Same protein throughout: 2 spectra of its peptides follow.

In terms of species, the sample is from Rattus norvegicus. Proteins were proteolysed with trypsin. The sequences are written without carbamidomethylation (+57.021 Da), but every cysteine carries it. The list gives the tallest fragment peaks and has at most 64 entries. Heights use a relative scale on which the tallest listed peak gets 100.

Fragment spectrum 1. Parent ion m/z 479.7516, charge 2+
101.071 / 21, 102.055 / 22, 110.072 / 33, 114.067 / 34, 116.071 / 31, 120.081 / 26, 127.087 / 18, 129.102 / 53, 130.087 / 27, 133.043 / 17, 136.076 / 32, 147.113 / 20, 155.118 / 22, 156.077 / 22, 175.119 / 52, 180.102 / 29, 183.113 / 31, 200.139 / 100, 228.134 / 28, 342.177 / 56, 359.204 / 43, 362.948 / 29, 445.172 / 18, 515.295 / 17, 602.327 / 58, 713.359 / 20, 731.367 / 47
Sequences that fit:
1. NLESGVPSR, probability 99%
Fragment matches:
* 102.055 = E immonium
* 175.119 = y1
* 200.139 = a2
* 228.134 = b2
* 342.177 = y3-NH3
* 359.204 = y3
* 515.295 = y5
* 602.327 = y6
* 713.359 = y7-H2O
* 731.367 = y7

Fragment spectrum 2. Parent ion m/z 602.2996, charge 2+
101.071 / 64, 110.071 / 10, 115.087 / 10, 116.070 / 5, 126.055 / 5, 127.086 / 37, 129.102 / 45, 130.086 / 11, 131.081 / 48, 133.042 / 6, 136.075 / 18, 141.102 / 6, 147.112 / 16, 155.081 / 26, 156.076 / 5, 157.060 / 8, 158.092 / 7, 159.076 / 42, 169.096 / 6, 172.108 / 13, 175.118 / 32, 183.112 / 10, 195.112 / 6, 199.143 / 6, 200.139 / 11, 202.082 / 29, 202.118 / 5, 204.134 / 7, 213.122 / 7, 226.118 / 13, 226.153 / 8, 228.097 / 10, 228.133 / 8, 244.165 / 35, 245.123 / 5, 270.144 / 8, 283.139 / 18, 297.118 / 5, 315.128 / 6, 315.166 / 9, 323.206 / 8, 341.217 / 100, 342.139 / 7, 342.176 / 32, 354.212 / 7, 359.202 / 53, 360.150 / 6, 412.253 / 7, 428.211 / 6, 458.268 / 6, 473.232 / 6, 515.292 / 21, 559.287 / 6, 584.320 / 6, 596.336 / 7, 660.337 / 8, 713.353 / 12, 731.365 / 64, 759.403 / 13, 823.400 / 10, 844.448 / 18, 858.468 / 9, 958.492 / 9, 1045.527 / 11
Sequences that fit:
1. SASNLESGVPSR, probability 99%
Fragment matches:
* 131.081 = a2
* 158.092 = y1-NH3
* 159.076 = b2
* 175.118 = y1
* 228.097 = b3-H2O
* 245.123 = y2-NH3
* 315.166 = internal SNL
* 342.139 = b4-H2O
* 342.176 = y3-NH3
* 359.202 = y3
* 360.150 = b4
* 458.268 = y4
* 473.232 = b5
* 515.292 = y5
* 713.353 = y7-H2O
* 731.365 = y7
* 844.448 = y8
* 958.492 = y9
* 1045.527 = y10

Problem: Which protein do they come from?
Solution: Ig-like domain-containing protein (A0ABK0M2P2).

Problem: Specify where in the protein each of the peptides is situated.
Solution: SASNLESGVPSR (49-60), NLESGVPSR (52-60).

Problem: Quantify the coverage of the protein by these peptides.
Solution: covered=12; length=128 residues; coverage=9%